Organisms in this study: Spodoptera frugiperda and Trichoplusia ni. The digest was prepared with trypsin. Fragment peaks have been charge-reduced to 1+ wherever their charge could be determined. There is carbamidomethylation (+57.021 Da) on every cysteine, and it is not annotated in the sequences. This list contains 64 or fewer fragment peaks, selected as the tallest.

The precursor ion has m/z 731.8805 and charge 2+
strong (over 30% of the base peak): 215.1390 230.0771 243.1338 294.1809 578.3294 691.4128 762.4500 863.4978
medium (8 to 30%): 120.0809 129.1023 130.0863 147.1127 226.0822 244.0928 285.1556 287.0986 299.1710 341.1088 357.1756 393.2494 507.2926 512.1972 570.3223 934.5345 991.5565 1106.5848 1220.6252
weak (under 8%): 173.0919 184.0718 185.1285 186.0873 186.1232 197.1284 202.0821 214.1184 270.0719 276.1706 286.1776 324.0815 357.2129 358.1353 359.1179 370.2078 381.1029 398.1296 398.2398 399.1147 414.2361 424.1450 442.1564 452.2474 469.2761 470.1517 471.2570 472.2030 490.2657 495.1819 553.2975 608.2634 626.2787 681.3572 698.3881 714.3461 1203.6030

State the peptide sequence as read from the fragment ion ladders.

The precursor m/z of 731.8805 at charge 2+ translates to a neutral mass of 1461.746 Da.

For the y series, read from the C-terminus and start from water plus a proton (19.018):
y1 147.1127: +128.0949 = K
y2 294.1809: +147.0682 = F
y3 393.2494: +99.0685 = V
y4 507.2926: +114.0432 = N
y5 578.3294: +71.0368 = A
y6 691.4128: +113.0834 = L/I
y7 762.4500: +71.0372 = A
y8 863.4978: +101.0478 = T
y9 934.5345: +71.0367 = A
y10 991.5565: +57.0220 = G
y11 1106.5848: +115.0283 = D
y12 1220.6252: +114.0404 = N
Gap between the last y ion and the whole peptide (MH+): 242.13 = a gap, perhaps E + L/I, or K + N

b series | from N-terminus | start H+ (1.007):
b2 243.1338: +242.1265 = a gap, perhaps E + L/I, or K + N
b3 357.1756: +114.0418 = N
b4 472.2030: +115.0274 = D

These singly charged ions give only part of the sequence: [242.1265 Da]NDGATALANVFK. Any L could be I.

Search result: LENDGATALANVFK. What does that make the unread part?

LE accounts for the 242.1265 gap (calc. 242.127).
Peptide mass: 1461.746 Da (calculated).

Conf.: 0.99
Fragment matches:
147.1127  y1+
294.1809  y2+
393.2494  y3+
507.2926  y4+
578.3294  y5+
691.4128  y6+
762.4500  y7+
863.4978  y8+
934.5345  y9+
991.5565  y10+
1106.5848  y11+
1220.6252  y12+
243.1338  b2+
357.1756  b3+
472.2030  b4+
129.1023  y1-H2O+
130.0863  y1-NH3+
276.1706  y2-H2O+
490.2657  y4-NH3+
1203.6030  y12-NH3+
512.1972  b5-NH3+
215.1390  a2+
173.0919  int(AT)
185.1285  int(AL)
186.0873  int(AN)
186.1232  int(NV-CO)
202.0821  int(ND-CO)
214.1184  int(NV)
226.0822  int(EN-H2O)
230.0771  int(ND)
244.0928  int(EN)
285.1556  int(ANV)
286.1776  int(TAL)
287.0986  int(NDG)
299.1710  int(LAN)
341.1088  int(END-H2O)
357.2129  int(ATAL)
358.1353  int(NDGA)
359.1179  int(END)
370.2078  int(ALAN)
398.2398  int(LANV)
120.0809  imm(F)